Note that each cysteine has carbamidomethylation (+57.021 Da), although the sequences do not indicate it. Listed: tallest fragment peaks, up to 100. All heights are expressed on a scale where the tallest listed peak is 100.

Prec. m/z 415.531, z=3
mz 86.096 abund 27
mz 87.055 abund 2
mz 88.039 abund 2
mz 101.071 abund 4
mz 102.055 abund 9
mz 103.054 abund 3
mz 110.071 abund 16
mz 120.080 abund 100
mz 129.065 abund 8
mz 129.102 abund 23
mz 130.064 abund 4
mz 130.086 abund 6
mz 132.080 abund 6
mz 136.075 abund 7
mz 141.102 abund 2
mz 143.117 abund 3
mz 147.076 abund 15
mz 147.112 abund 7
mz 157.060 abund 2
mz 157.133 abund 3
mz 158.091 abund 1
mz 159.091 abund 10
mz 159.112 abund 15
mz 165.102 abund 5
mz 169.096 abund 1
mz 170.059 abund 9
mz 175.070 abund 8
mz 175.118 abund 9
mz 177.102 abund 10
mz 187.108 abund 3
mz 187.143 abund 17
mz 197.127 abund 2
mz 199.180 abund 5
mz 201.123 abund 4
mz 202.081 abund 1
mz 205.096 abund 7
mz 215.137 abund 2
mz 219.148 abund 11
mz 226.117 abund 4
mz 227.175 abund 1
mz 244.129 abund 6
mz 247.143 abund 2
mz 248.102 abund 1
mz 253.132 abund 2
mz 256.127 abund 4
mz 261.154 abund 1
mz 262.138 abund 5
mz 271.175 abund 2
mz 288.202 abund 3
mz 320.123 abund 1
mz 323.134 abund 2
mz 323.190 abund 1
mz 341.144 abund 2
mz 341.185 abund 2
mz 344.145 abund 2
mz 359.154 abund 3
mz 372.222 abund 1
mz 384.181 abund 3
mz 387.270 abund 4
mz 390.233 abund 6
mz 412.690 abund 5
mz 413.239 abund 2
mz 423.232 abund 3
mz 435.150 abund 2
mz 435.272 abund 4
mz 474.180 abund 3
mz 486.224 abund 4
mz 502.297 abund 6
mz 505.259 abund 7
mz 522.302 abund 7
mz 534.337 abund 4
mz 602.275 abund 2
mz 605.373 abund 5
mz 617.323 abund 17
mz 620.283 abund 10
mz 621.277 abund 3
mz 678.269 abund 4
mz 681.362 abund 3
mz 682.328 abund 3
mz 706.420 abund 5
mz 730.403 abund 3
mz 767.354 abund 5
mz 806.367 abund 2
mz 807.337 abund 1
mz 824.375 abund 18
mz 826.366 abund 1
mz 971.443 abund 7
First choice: SSVFGFDDKDK
Chance of being right: 0.99
Molecular formula: C55H81N13O20
Calculated mass: 1243.5721 Da
Cleavages seen: 9 of 10
From protein: Major vault protein (MEDL_1285, A0A8S3PSE1)
Location: 602-612
Protein's organism: Mytilus edulis
Order taken from the database: none
Labelled peaks: 88.039 is Imm-D, 120.080 is Imm-F, 129.102 is y(1)-H2O, 130.086 is y(1)-NH3, 147.076 is a(2), 147.112 is y(1), 157.060 is b(2)-H2O, 175.070 is b(2), 177.102 is int. FG-CO, 187.108 is y(3)-NH3^2+, 205.096 is int. FG, 219.148 is int. VF-CO, 244.129 is y(2)-H2O, 247.143 is int. VF, 253.132 is y(4)^2+, 256.127 is b(3)-H2O, 262.138 is y(2), 320.123 is int. GFD, 359.154 is int. DDK, 372.222 is y(3)-H2O, 384.181 is y(6)^2+, 390.233 is y(3), 412.690 is y(7)^2+, 435.150 is int. GFDD, 474.180 is int. DDKD, 486.224 is y(8)^2+, 505.259 is y(4), 602.275 is y(5)-H2O, 620.283 is y(5), 767.354 is y(6), 806.367 is y(7)-H2O, 824.375 is y(7), 971.443 is y(8)

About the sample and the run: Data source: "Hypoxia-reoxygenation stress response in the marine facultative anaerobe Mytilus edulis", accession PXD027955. Origin (species): Mytilus edulis. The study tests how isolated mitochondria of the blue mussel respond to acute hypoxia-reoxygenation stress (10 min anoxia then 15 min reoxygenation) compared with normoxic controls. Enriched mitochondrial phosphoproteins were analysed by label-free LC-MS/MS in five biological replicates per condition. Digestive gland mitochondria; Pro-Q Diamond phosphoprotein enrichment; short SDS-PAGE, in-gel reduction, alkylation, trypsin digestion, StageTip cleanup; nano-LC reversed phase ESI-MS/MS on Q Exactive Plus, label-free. Proteins were proteolysed with trypsin.